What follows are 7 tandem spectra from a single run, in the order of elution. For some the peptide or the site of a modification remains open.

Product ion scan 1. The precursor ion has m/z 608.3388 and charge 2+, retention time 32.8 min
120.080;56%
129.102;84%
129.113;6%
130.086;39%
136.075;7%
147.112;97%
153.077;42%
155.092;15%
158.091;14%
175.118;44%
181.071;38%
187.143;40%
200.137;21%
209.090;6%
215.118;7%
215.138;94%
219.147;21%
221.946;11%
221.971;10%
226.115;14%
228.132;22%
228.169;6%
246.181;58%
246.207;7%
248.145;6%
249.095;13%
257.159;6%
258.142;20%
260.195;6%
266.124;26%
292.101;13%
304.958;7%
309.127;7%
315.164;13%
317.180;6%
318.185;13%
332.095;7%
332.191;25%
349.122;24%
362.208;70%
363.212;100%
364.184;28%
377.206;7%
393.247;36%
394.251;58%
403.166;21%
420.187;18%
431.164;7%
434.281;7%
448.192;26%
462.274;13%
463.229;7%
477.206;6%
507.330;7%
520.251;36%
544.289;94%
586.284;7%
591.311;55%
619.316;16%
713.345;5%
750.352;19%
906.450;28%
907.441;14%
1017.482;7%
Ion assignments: none made
Best candidate: not identified

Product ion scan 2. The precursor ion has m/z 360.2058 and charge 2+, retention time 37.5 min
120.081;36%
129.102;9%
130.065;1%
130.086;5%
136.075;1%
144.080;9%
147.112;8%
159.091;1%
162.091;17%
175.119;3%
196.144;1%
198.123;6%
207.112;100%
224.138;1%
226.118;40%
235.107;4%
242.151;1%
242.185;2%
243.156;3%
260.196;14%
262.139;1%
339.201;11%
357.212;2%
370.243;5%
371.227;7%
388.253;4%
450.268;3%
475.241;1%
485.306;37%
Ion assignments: none made
Best candidate: unassigned

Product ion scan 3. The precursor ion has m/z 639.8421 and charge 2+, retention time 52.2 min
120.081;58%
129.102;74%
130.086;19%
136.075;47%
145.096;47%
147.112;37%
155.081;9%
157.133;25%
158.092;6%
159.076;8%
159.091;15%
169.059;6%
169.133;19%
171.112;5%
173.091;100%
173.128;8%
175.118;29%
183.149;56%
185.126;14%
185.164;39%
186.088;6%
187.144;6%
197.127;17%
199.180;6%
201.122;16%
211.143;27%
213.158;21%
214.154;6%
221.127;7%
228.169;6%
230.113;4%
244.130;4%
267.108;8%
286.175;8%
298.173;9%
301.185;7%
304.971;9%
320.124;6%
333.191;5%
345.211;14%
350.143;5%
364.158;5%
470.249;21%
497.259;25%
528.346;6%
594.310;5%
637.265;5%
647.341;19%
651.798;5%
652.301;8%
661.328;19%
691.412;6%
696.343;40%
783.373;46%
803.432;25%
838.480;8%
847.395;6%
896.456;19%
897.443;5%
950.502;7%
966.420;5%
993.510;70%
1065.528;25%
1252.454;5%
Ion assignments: 173.09 = b2, 129.10 = y1-H2O, 993.51 = y8, 145.10 = a2, 783.37 = y6, 696.34 = y5, 147.11 = y1, 497.26 = y8(2+), 470.25 = y3, 130.09 = y1-NH3, 661.33 = internal PLSPEH, 896.46 = y7, 159.09 = imm W, 298.17 = internal PLS, 155.08 = b2-H2O, 286.18 = b3, 364.16 = internal PEH, 333.19 = y2
Best candidate: TALPLSPEHWK
Match probability: 99%
Close rivals: -
Modified residues: none
Monoisotopic mass: 1277.6768 Da
Organism: Mus musculus

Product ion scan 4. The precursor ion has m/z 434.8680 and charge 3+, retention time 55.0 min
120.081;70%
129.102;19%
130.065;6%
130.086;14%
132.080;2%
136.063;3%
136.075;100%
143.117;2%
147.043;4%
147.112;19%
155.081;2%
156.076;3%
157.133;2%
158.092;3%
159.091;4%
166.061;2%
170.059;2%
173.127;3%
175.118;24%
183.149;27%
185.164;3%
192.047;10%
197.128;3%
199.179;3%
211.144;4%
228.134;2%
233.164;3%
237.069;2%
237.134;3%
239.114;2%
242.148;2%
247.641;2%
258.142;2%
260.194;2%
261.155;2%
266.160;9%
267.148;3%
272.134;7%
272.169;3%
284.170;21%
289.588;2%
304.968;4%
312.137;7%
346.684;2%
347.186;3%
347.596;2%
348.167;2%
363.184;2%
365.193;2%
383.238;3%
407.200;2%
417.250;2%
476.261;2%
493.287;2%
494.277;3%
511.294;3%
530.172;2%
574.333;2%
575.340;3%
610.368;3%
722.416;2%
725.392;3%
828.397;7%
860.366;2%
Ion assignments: none made
Best candidate: unassigned

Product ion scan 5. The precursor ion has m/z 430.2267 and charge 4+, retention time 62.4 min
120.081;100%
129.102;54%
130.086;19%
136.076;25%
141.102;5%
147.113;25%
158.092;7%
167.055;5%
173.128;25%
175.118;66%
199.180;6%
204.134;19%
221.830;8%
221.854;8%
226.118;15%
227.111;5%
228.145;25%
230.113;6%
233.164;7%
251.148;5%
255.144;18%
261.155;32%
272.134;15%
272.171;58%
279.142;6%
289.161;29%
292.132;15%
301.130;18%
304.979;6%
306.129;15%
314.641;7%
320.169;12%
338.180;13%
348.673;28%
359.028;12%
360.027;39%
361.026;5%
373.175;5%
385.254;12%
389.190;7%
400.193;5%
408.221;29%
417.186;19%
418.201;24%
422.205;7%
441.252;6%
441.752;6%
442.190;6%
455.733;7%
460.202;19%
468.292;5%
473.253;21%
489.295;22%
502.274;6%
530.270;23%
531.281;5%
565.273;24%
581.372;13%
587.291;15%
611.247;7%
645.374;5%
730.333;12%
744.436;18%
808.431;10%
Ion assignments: 175.12 = y1, 272.17 = y2, 136.08 = imm Y, 473.25 = y7(2+), 460.20 = b4, 744.44 = y6-CH4SO, 255.14 = y2-NH3, 226.12 = b2-H2O, 581.37 = y5-CH4SO, 338.18 = internal SIH, 320.17 = internal SIH-H2O, 385.25 = y3, 808.43 = y6, 455.73 = b8(2+), 158.09 = y1-NH3, 442.19 = b4-H2O, 441.75 = y7-CH4SO(2+) isotope, 441.25 = y7-CH4SO(2+), 645.37 = y5, 468.29 = y4-CH4SO
Best candidate: DKDTLSIHYLM(ox)LPR
Match probability: 99%
Close rivals: -
Modified residues: oxidation on M11
Monoisotopic mass: 1716.8869 Da
Organism: Mus musculus

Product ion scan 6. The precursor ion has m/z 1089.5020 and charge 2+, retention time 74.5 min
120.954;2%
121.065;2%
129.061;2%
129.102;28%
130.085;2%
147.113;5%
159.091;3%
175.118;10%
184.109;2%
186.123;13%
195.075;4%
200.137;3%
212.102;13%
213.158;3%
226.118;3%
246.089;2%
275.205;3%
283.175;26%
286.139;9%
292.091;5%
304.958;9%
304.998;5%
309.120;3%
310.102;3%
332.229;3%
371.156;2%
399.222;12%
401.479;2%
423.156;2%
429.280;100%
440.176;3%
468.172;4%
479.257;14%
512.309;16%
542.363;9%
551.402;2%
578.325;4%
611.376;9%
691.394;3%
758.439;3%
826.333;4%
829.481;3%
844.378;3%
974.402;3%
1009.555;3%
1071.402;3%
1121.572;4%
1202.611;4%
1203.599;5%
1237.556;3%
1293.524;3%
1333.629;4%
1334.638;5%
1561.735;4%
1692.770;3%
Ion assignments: none made
Best candidate: unassigned

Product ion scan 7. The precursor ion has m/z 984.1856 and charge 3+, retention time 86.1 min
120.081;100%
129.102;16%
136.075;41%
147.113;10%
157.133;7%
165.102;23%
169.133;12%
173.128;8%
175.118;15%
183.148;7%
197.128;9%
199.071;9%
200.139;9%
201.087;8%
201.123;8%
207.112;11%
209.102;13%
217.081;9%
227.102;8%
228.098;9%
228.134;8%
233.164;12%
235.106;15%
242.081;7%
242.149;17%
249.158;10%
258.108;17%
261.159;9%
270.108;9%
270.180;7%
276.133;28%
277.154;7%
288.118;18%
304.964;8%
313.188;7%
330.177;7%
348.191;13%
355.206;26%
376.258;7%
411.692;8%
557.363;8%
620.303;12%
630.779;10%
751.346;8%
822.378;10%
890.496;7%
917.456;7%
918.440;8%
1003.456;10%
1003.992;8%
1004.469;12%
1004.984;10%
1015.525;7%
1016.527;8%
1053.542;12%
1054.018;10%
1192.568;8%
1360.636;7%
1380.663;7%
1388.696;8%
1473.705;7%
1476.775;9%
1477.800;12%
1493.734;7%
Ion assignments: 120.08 = imm F, 175.12 = y1, 348.19 = b3, 233.16 = a2, 261.16 = b2, 1388.70 = b25(2+), 330.18 = b3-H2O, 917.46 = b8, 1380.66 = y12, 1493.73 = y13
Best candidate: LFSLEQQASILQVLNTASDKELEAFR
Match probability: 60%
Close rivals: -

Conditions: Source organism: Mus musculus. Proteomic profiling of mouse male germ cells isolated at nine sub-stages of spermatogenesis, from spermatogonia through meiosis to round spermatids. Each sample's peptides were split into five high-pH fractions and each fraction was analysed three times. Conditions of this sample: material: male germ cells; fraction: fraction 4. The proteins underwent trypsin digestion. The instrument in this experiment was Q Exactive HF; ions were fragmented by HCD.